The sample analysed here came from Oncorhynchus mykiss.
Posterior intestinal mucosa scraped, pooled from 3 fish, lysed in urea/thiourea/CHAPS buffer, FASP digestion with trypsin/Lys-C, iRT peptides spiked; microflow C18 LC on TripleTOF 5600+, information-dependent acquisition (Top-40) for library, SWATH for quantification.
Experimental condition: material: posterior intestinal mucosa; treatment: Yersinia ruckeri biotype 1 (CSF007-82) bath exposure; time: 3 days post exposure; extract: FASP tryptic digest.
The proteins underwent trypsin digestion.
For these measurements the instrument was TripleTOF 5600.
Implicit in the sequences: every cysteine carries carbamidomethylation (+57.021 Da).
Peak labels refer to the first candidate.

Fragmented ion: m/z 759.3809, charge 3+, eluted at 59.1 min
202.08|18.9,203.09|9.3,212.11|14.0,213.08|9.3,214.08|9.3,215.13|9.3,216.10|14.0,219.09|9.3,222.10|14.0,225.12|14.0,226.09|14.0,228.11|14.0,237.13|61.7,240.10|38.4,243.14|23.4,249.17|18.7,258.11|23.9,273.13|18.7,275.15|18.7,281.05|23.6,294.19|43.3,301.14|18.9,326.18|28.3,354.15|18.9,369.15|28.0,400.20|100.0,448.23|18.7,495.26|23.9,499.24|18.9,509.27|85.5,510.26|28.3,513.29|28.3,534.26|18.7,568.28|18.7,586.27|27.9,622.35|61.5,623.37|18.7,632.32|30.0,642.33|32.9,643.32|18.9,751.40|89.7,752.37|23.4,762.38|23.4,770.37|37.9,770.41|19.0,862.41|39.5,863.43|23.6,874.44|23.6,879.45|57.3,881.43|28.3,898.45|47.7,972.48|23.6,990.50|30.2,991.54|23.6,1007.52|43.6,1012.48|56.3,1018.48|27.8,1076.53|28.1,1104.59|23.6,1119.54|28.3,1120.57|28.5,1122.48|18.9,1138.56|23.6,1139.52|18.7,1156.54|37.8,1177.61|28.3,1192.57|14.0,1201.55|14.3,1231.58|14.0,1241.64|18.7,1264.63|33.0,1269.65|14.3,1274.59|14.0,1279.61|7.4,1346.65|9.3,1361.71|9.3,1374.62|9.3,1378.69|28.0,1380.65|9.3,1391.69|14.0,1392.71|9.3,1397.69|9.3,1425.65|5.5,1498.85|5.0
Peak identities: y2 294.19, y4 509.27, y5 622.35, y6 751.40, y7 879.45, y8 1007.52, y10 1177.61, y11 1264.63, y12 1378.69, b2 237.13, b3 400.20, b5 642.33, b7 898.45, b8 1012.48, b10 1156.54, b11 1269.65, b12 1397.69, y8-NH3 990.50, b4-H2O 495.26, b6-H2O 752.37, b7-NH3 881.43, b10-NH3 1139.52, b12-NH3 1380.65, prec(2+) 1138.56, int(NS) 202.08, int(SQ) 216.10, int(EQ) 258.11, int(YLEQ) 534.26
Interpretation: VHYLEQQNSGLQQELSQFK - 99%
Mods: none; Explained intensity: 50%; Bond coverage: 13 of 18; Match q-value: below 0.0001; Precursor neutral mass: 2275.121 Da; Order not shown by the fragments: V1-H2, L4-E5, S16-Q17, F18-K19